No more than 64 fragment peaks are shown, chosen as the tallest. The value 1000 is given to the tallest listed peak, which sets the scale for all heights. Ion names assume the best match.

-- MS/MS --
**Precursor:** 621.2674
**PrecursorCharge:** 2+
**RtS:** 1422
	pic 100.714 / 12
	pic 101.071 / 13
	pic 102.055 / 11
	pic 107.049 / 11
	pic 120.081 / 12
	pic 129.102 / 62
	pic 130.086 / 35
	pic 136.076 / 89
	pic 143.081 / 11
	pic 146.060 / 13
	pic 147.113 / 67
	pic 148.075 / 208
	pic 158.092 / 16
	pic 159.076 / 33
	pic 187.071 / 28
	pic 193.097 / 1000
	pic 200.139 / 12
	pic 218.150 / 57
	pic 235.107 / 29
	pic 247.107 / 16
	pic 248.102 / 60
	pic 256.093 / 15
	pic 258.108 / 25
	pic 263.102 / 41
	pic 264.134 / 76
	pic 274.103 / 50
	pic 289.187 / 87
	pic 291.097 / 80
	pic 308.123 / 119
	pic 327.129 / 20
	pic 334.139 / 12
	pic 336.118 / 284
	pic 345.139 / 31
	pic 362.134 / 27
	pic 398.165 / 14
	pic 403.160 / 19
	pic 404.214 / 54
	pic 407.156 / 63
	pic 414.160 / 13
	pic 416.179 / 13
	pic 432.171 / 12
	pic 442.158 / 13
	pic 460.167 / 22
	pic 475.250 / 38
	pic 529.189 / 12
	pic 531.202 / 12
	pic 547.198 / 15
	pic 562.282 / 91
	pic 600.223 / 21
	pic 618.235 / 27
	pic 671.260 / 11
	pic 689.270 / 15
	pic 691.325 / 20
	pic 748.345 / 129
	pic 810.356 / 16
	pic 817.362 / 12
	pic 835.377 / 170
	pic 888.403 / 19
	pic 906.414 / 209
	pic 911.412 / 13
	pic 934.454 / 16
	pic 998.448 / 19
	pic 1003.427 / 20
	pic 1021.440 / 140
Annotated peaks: 147.113 y1, 218.150 y2, 289.187 y3, 404.214 y4, 475.250 y5, 562.282 y6, 691.325 y7, 748.345 y8, 835.377 y9, 906.414 y10, 1021.440 y11, 336.118 b2, 407.156 b3, 129.102 y1-H2O, 130.086 y1-NH3, 200.139 y2-H2O, 817.362 y9-H2O, 888.403 y10-H2O, 1003.427 y11-H2O, 193.097 a1, 308.123 a2, 143.081 internal AA, 159.076 internal AS, 187.071 internal DA, 256.093 internal DAS-H2O, 258.108 internal ADA, 274.103 internal DAS, 345.139 internal ASGE, 102.055 imm. E, 136.076 imm. Y
Candidate sequences: {"[+57.0215]-YDASGESADAAK": 0.80}
Observed mass: 1240.520 Da

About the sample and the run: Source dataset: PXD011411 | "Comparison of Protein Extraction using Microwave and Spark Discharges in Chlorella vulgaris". The specimen is from Chlorella vulgaris. Sample details: material: whole cells; treatment: spark discharge; extract: pellet; time: directly processed. Proteolytic enzyme: trypsin. Instrument = Q Exactive; fragmentation = HCD.